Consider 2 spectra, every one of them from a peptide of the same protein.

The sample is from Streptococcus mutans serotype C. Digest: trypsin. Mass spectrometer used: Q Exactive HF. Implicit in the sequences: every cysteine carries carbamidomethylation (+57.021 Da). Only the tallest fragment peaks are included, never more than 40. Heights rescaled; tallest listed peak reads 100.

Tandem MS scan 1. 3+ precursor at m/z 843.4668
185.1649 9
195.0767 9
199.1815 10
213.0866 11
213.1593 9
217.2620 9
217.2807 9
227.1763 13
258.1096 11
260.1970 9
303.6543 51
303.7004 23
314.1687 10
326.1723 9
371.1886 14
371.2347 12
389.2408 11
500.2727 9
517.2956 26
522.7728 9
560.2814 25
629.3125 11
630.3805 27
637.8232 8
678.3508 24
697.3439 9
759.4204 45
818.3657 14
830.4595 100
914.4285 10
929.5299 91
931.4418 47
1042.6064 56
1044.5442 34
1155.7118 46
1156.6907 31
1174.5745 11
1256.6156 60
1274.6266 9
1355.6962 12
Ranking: {"FGQNIEELLETVLLVAEIQELK": "confident"}
Marked peaks: 830.46 y7 | 929.53 y8 | 1256.62 b11-H2O | 1042.61 y9 | 931.44 b8 | 1155.71 y10 | 759.42 y6 | 1044.54 b9 | 630.38 y5 | 517.30 y4 | 560.28 b5 | 818.37 b7 | 371.19 int(EIQ) | 227.18 int(LL) | 1355.70 b12-H2O | 371.23 y3-H2O | 258.11 int(QE) | 389.24 y3 | 199.18 int(LL-CO) | 314.17 int(AEI) | 914.43 b8-NH3 | 260.20 y2 | 185.16 int(VL-CO) | 1274.63 b11 | 213.16 int(VL) | 500.27 y4-NH3

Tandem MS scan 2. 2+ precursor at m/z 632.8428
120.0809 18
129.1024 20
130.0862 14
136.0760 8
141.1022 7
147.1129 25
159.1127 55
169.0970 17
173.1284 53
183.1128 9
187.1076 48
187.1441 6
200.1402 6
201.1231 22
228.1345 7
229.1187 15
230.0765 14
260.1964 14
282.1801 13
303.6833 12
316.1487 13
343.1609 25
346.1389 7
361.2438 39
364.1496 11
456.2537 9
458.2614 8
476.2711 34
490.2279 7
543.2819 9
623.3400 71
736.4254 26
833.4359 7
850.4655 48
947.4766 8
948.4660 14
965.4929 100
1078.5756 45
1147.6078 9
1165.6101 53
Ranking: {"VSLDNLFDTLK": "confident"}
Marked peaks: 965.49 y8 | 623.34 y5 | 159.11 a2 | 1165.61 y10 | 173.13 int(SL-CO) | 187.11 b2 | 850.47 y7 | 1078.58 y9 | 361.24 y3 | 476.27 y4 | 736.43 y6 | 147.11 y1 | 343.16 int(LDN) | 201.12 int(SL) | 129.10 y1-H2O | 120.08 imm F | 169.10 b2-H2O | 229.12 int(LD) | 230.08 int(DN) | 130.09 y1-NH3 | 948.47 y8-NH3 | 260.20 y2 | 316.15 int(SLD) | 282.18 b3-H2O | 364.15 int(FDT) | 1147.61 y10-H2O | 183.11 int(SL-H2O) | 947.48 y8-H2O | 458.26 y4-H2O | 833.44 y7-NH3 | 228.13 int(NL) | 490.23 int(DNLF) | 346.14 int(FDT-H2O) | 200.14 int(NL-CO)

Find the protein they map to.
Translation initiation factor IF-2 (infB, Q8DVP9).

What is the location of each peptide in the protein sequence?
FGQNIEELLETVLLVAEIQELK (566-587), VSLDNLFDTLK (701-711).

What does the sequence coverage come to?
33 of 916 amino acid residues (4%).